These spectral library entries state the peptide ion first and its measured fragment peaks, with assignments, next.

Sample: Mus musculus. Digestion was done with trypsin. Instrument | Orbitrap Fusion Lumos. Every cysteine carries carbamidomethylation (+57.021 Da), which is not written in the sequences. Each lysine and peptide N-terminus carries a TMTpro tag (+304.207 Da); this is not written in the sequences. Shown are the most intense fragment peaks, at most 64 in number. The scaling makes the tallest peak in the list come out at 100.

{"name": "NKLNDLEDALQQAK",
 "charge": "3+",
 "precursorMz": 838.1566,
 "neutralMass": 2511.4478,
 "mass_to_charge": [110.071, 120.080, 136.075, 158.092, 169.097, 175.118, 181.587, 183.113, 183.149, 185.092, 210.123, 212.103, 213.086, 216.097, 228.134, 230.170, 232.176, 235.118, 240.098, 305.214, 319.193, 321.209, 323.224, 371.239, 376.251, 376.286, 388.287, 404.283, 418.298, 419.256, 426.283, 433.272, 434.256, 451.319, 505.296, 509.309, 516.778, 522.356, 534.319, 548.371, 633.388, 650.415, 653.902, 675.864, 694.305, 718.424, 733.404, 738.332, 760.462, 761.446, 778.471, 794.321, 800.461, 820.338, 911.474, 940.470, 942.468, 1033.581, 1037.590, 1193.711, 1390.731, 1392.748, 1550.865, 1621.899],
 "y": [29, 29, 51, 7, 11, 29, 15, 8, 9, 6, 6, 12, 7, 6, 6, 59, 20, 8, 7, 57, 13, 9, 52, 17, 11, 6, 17, 7, 11, 8, 8, 12, 6, 100, 6, 6, 7, 39, 8, 8, 6, 13, 9, 6, 8, 14, 18, 39, 6, 8, 8, 9, 7, 13, 6, 8, 9, 6, 11, 65, 15, 8, 69, 35],
 "assignment": ["", "", "", "", "", "", "", "", "", "", "", "", "", "", "", "", "", "", "", "intact tag", "", "", "", "", "", "", "", "", "", "b1", "b2(2+)", "", "", "y1", "", "", "", "y2", "", "", "y3-NH3", "y3", "b6(2+)", "", "", "b7(2+)", "", "", "y4-H2O", "y4-NH3", "y4", "", "", "", "", "", "", "", "", "b5", "", "", "b8", "b9"]}
Match probability: 0.99

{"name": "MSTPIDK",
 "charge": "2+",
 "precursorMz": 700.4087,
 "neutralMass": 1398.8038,
 "mass_to_charge": [110.071, 120.081, 136.075, 158.092, 173.149, 175.119, 175.156, 183.149, 230.170, 232.177, 248.193, 268.126, 303.202, 305.214, 319.195, 321.209, 323.225, 326.170, 359.225, 388.287, 404.282, 408.260, 418.298, 428.257, 436.254, 451.319, 456.252, 468.277, 472.276, 495.291, 505.276, 505.363, 523.286, 541.341, 547.320, 552.367, 555.309, 566.346, 580.308, 596.339, 606.323, 616.349, 620.359, 621.364, 623.316, 624.334, 679.430, 740.389, 755.414, 776.482, 806.475, 807.434, 834.469, 854.430, 877.528, 949.496, 964.562, 1157.622, 1170.647, 1225.668, 1239.672, 1243.686, 1244.590, 1399.714],
 "y": [35, 9, 10, 7, 8, 23, 5, 9, 61, 17, 6, 6, 6, 75, 11, 14, 15, 12, 6, 22, 6, 32, 8, 37, 71, 100, 25, 15, 6, 8, 7, 6, 53, 6, 8, 6, 6, 36, 12, 23, 20, 13, 6, 14, 6, 54, 6, 5, 13, 76, 7, 5, 11, 7, 11, 27, 16, 7, 6, 7, 15, 68, 5, 15],
 "assignment": ["", "", "", "", "", "", "", "", "", "", "", "", "", "intact tag", "", "", "", "int(PID)", "", "", "", "a1", "", "", "b1", "y1", "", "", "", "a2", "b2-H2O", "", "b2", "", "", "", "", "y2", "", "a3", "b3-H2O", "", "", "", "", "b3", "y3", "", "", "y4", "a5", "", "b5", "", "y5", "b6", "y6", "", "", "", "", "", "", ""]}
Match probability: 0.99

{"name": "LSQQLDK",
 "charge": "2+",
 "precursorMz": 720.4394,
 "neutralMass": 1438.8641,
 "mass_to_charge": [110.071, 115.086, 120.081, 136.075, 141.102, 169.097, 173.149, 175.119, 176.159, 178.166, 181.586, 216.097, 222.157, 230.170, 232.177, 240.097, 244.092, 248.193, 257.124, 297.200, 304.230, 305.214, 321.209, 323.224, 327.130, 344.156, 388.287, 390.303, 418.298, 434.257, 451.319, 477.334, 487.319, 505.330, 522.355, 566.346, 570.355, 605.393, 615.378, 633.388, 634.374, 650.415, 679.430, 733.452, 761.446, 779.370, 790.462, 807.488, 846.537, 865.452, 867.460, 874.529, 918.518, 989.556, 1007.568, 1022.577, 1135.662, 1210.704, 1265.718, 1267.728, 1279.731, 1283.630, 1283.746, 1284.646],
 "y": [26, 5, 9, 21, 5, 8, 11, 21, 7, 7, 6, 10, 8, 91, 19, 6, 4, 7, 5, 5, 10, 100, 5, 22, 6, 9, 36, 45, 91, 11, 91, 5, 7, 38, 11, 28, 11, 12, 11, 37, 5, 14, 25, 16, 52, 15, 7, 19, 5, 6, 9, 15, 7, 40, 10, 27, 9, 11, 5, 7, 21, 6, 98, 9],
 "assignment": ["", "", "", "", "", "", "", "", "", "", "", "int(SQ)", "", "", "", "", "", "", "int(QQ)", "", "", "intact tag", "", "", "", "int(SQQ)", "", "a1", "b1", "", "y1", "a2", "b2-H2O", "b2", "", "y2", "", "a3", "b3-H2O", "b3", "", "", "y3", "a4", "b4", "", "y4-NH3", "y4", "a5", "", "", "b5", "y5-NH3", "b6", "", "y6", "", "", "", "", "", "", "", ""]}
Match probability: 0.99

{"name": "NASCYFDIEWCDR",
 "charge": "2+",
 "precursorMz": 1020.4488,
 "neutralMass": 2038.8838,
 "mass_to_charge": [110.071, 115.086, 116.070, 120.080, 136.075, 138.054, 158.092, 159.091, 175.118, 183.148, 212.102, 230.169, 232.176, 243.133, 248.069, 255.108, 263.101, 273.118, 290.145, 296.105, 305.214, 320.124, 323.224, 324.101, 347.117, 358.160, 376.252, 388.287, 390.303, 391.261, 418.297, 419.256, 426.165, 433.149, 436.254, 450.176, 451.319, 458.150, 490.293, 535.322, 577.325, 586.195, 602.203, 609.940, 619.228, 636.255, 646.346, 673.225, 709.361, 737.356, 765.299, 878.381, 900.419, 1141.473, 1162.512, 1431.768, 1464.579, 1551.604, 1811.723, 1866.746, 1868.753, 1881.750, 1884.764, 1914.785],
 "y": [9, 4, 8, 11, 21, 4, 9, 25, 74, 4, 5, 19, 4, 5, 6, 6, 4, 6, 9, 8, 16, 4, 10, 4, 7, 4, 4, 5, 5, 6, 6, 27, 9, 15, 4, 9, 6, 4, 11, 5, 6, 5, 7, 4, 13, 45, 5, 7, 7, 18, 5, 100, 6, 7, 22, 4, 4, 7, 5, 6, 5, 12, 53, 4],
 "assignment": ["", "", "", "immonium F", "immonium Y", "", "y1-NH3", "immonium W", "y1", "", "", "", "", "int(IE)", "int(SC)", "", "int(FD)", "y2-NH3", "y2", "int(CY-CO)", "intact tag", "", "", "int(CY)", "int(WC)", "int(DIE)", "", "", "", "a1", "", "b1", "int(YFD)", "y3-NH3", "", "y3", "", "", "b2", "", "b3", "int(CYFD)", "", "", "y4-NH3", "y4", "", "", "a4", "b4", "y5", "y6", "b5", "", "b7", "", "", "", "", "", "", "", "", ""]}
Match probability: 0.99

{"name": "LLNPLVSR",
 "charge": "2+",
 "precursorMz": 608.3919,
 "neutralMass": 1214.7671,
 "mass_to_charge": [110.071, 120.080, 136.075, 158.092, 175.119, 183.149, 211.144, 230.170, 232.176, 267.682, 305.214, 310.212, 323.225, 325.187, 362.236, 374.214, 388.288, 390.303, 404.283, 406.262, 418.298, 445.278, 451.319, 452.283, 461.304, 463.283, 479.314, 489.299, 507.309, 509.304, 517.366, 522.357, 531.382, 534.321, 534.356, 552.367, 554.329, 564.330, 571.355, 580.363, 590.345, 631.373, 640.344, 645.425, 646.382, 665.451, 668.372, 684.439, 685.398, 692.425, 711.381, 718.441, 728.425, 732.493, 745.477, 782.418, 798.482, 855.560, 865.455, 883.465, 986.610, 1042.628, 1059.650, 1086.642],
 "y": [5, 5, 3, 2, 8, 3, 3, 8, 2, 2, 11, 2, 4, 2, 2, 3, 4, 4, 2, 5, 13, 2, 23, 2, 3, 2, 2, 3, 7, 3, 3, 4, 6, 13, 3, 5, 3, 3, 4, 5, 2, 3, 11, 16, 2, 2, 2, 2, 2, 3, 11, 3, 2, 2, 2, 6, 3, 2, 9, 5, 4, 9, 100, 7],
 "assignment": ["", "", "", "y1-NH3", "y1", "", "", "", "", "", "intact tag", "", "", "", "", "", "", "a1", "", "", "b1", "", "", "", "", "", "", "", "", "", "", "", "b2", "", "", "", "y5-NH3", "", "y5", "", "", "", "", "b3", "", "", "y6-NH3", "", "y6", "", "", "", "", "", "", "", "y7", "b5", "", "", "", "", "", ""]}
Match probability: 0.99